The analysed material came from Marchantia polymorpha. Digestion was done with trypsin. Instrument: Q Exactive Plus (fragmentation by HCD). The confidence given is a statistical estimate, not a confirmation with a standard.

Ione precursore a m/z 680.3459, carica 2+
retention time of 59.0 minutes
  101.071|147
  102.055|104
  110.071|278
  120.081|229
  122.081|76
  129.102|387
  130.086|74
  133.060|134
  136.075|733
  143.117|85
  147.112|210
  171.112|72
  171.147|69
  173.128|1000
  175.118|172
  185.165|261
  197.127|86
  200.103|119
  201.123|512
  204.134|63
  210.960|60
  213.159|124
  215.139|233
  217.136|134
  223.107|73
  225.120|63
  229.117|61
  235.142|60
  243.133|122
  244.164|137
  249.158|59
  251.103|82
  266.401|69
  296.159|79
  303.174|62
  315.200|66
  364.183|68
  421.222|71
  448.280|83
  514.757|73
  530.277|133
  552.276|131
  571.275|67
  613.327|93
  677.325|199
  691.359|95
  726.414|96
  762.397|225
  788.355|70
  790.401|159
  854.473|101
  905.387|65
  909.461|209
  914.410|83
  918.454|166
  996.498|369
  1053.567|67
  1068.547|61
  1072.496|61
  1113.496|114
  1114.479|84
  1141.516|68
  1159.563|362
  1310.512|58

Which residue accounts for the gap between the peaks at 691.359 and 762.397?
The separation is 71.038, consistent with alanine (A) at residue mass 71.037.

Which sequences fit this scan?
  TVYSFANETTVK [very high]

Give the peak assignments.
102.055 is Imm-E | 120.081 is Imm-F | 129.102 is y1-H2O | 130.086 is y1-NH3 | 136.075 is Imm-Y | 147.112 is y1 | 173.128 is a2 | 201.123 is b2 | 223.107 is internal YS-CO | 251.103 is internal YS | 364.183 is b3 | 448.280 is y4 | 571.275 is y10-H2O++ | 691.359 is y6 | 762.397 is y7 | 909.461 is y8 | 996.498 is y9 | 1159.563 is y10

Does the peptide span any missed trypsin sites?
There are none.